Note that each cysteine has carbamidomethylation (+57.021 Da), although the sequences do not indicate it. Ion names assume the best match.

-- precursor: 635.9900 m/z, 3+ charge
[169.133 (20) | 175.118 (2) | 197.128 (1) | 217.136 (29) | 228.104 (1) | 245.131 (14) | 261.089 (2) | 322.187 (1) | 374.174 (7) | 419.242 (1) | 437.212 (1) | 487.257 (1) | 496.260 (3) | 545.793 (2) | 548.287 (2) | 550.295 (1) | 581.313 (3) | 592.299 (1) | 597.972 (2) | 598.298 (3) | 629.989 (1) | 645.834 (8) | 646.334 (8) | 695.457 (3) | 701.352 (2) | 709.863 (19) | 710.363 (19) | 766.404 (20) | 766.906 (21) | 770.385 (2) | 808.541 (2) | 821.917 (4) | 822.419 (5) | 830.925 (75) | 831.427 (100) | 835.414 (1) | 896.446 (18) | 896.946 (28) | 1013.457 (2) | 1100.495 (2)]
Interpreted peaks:
831.427 → y13++ iso1
830.925 → y13++
217.136 → a2
896.946 → y14++ iso1
766.906 → y12++ iso1
766.404 → y12++
710.363 → y11++ iso1
709.863 → y11++
896.446 → y14++
245.131 → b2
646.334 → y10++ iso1
645.834 → y10++
374.174 → b3
822.419 → y13-NH3++
821.917 → y13-H2O++
581.313 → y9++
496.260 → y7++
545.793 → y8++
261.089 → int ME
701.352 → y11-NH3++
548.287 → y4
175.118 → y1
487.257 → b4
419.242 → y3
629.989 → parent-NH3+++
835.414 → y6
Candidates, best first:
1. LMELQEAVRWTEMIR via the M+1 peak [0.85]
2. LMELQ(deam)EAVRWTEMIR [0.05]
Chemical formula: C83H137N23O24S2
Bond coverage: 12 of 14
Observed mass: 1904.948 Da (M+1 peak)

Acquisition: The sample material stems from Homo sapiens. The digestion used trypsin. Fragmentation | HCD.